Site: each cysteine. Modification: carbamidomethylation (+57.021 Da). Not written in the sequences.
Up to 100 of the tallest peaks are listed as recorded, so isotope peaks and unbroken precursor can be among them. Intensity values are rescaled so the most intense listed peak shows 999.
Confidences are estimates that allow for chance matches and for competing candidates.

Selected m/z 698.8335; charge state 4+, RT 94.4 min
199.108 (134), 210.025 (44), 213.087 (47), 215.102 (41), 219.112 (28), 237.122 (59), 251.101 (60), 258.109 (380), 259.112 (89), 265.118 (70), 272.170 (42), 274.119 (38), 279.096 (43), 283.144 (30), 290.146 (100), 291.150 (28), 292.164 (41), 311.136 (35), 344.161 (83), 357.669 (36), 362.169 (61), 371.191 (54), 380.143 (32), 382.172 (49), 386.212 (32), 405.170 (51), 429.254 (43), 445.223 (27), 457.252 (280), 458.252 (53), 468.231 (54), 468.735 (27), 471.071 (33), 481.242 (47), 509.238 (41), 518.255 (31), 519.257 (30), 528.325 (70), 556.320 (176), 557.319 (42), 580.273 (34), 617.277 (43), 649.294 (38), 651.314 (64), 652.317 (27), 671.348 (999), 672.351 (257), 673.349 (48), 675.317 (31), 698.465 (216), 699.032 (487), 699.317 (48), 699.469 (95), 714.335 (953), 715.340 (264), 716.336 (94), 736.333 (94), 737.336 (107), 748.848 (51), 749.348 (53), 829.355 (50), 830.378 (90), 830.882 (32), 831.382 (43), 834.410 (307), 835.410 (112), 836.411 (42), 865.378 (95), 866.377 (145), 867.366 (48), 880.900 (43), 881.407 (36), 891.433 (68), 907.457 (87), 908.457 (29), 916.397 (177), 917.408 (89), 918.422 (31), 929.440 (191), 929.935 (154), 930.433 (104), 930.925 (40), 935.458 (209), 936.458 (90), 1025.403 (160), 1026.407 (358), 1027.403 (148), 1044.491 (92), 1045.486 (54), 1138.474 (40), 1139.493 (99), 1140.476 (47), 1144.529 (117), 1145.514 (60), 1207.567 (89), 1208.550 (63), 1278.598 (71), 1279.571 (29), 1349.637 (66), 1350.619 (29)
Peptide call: RSAAAVDYTPTYFAAYKSDPGQCPR (almost certain)
Calculated mass: 2791.3024 Da; Precursor mass error: +0.9 ppm; Intensity explained: 64%; Bond coverage: 18 of 24; Species: Leishmania tarentolae; Neutral mass: 2791.305 Da; Order not fixed by the main ion series: R1-A4, G21-C23, P24-R25
Peaks accounted for:
- internal-TP, 199.108
- internal-DP, 213.087
- internal-VD, 215.102
- internal-FA, 219.112
- internal-YT-CO, 237.122
- internal-DY-CO, 251.101
- internal-YT, 265.118
- y2, 272.170
- internal-DY, 279.096
- internal-YF-CO, 283.144
- internal-YK, 292.164
- internal-YF, 311.136
- internal-YTP-H2O, 344.161
- y6^2, 357.669
- internal-YTP, 362.169
- internal-DYT, 380.143
- b4, 386.212
- a5, 429.254
- b5, 457.252
- b5+i, 458.252
- b9^2, 468.231
- b9^2+i, 468.735
- internal-PTYF, 509.238
- a6, 528.325
- b6, 556.320
- b6+i, 557.319
- internal-PTYFA, 580.273
- y5, 617.277
- internal-PTYFAA, 651.314
- internal-PTYFAA+i, 652.317
- b7, 671.348
- b7+i, 672.351
- b7+2i, 673.349
- y12^2, 675.317
- y6, 714.335
- y6+i, 715.340
- y13^2, 748.848
- b14-NH3^2, 749.348
- y7, 829.355
- y14^2, 830.378
- y14^2+i, 830.882
- y14^2+2i, 831.382
- b8, 834.410
- b8+i, 835.410
- b8+2i, 836.411
- y15^2, 880.900
- y15^2+i, 881.407
- a9, 907.457
- a9+i, 908.457
- y8, 916.397
- y8+i, 917.408
- y16^2, 929.440
- y16^2+i, 929.935
- y16^2+2i, 930.433
- b9, 935.458
- b9+i, 936.458
- y9, 1044.491
- y9+i, 1045.486
- y10, 1207.567
- y11, 1278.598
- b12-NH3, 1279.571
- y12, 1349.637
Looks chimeric with: DAALCESMLDDR, 2+, precursor 698.30. Ions: b3 258.109, y2 290.146, b4 371.191, y3 405.170, y4 518.255, y5 649.294, y6 736.333, y7 865.378, y8 1025.403

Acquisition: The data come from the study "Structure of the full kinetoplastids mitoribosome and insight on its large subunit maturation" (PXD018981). Species listed for the study: Leishmania tarentolae and Trypanosoma cruzi cruzi. The digest was prepared with trypsin. MS used: Q Exactive.